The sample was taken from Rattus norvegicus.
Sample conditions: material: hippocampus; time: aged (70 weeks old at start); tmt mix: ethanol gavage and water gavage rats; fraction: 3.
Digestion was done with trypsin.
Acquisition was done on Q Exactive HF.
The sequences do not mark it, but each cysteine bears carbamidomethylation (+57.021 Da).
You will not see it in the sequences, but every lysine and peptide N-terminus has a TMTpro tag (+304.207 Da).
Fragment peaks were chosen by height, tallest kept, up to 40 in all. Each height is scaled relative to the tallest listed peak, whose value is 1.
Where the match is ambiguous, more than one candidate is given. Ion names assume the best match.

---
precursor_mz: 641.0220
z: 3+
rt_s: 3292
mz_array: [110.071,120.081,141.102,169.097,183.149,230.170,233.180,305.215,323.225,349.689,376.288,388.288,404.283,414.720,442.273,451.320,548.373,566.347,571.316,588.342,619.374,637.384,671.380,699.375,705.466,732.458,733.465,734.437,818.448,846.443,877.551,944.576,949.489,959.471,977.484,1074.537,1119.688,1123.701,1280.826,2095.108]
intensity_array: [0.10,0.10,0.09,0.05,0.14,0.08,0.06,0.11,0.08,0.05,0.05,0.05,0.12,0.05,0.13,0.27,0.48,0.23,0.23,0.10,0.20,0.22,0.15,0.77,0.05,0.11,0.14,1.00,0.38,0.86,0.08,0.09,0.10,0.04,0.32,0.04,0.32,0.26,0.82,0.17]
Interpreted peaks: 451.32 = y1; 566.35 = y2; 637.38 = y3; 734.44 = y4; 944.58 = y6; 442.27 = b1; 571.32 = b2; 699.38 = b3; 846.44 = b4; 977.48 = b5; 1074.54 = b6; 619.37 = y3-H2O; 414.72 = b4-H2O²⁺; 959.47 = b5-H2O; 671.38 = a3; 818.45 = a4; 949.49 = a5; 141.10 = int(PA-CO); 169.10 = int(PA); 110.07 = H immonium; 120.08 = F immonium; 305.22 = whole tag
Rank 1: HEQFMPIPADK
Probability correct: 99%
PTMs: only the fixed ones
Calculated mass: 1920.0424 Da
Share of listed intensity explained: 64%
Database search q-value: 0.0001
Precursor neutral mass: 1920.044 Da